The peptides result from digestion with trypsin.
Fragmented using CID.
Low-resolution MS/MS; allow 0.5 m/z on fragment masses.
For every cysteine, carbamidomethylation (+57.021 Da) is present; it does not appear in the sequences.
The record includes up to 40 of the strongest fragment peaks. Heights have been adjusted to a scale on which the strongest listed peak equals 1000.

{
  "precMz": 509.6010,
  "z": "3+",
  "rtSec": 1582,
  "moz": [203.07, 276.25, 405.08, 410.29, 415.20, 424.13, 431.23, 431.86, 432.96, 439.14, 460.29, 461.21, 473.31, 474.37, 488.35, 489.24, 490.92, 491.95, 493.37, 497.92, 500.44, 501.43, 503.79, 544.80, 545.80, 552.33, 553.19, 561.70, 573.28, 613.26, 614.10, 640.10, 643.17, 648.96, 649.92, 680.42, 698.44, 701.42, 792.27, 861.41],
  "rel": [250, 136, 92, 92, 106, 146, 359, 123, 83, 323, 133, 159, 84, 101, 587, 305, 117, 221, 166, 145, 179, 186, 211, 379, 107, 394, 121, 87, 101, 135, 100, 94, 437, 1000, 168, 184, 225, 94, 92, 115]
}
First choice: MVAHHASLQIYTR
Posterior probability: 99%
Formula: C67H107N21O18S
Matched intensity: 52%
Bonds covered: 6 of 12
Annotated peaks: a2 at 203.07, y2 at 276.25, b8-H2O++ at 415.20, b8++ at 424.13, y3 or b4 at 439.14, b9++ at 488.35, prec-H2O+++ at 503.79, y9++ or b10++ at 544.80, y4 at 552.33, y4 13C at 553.19, y10++ at 613.26, y11++ at 648.96, y5 at 680.42, y12++ at 698.44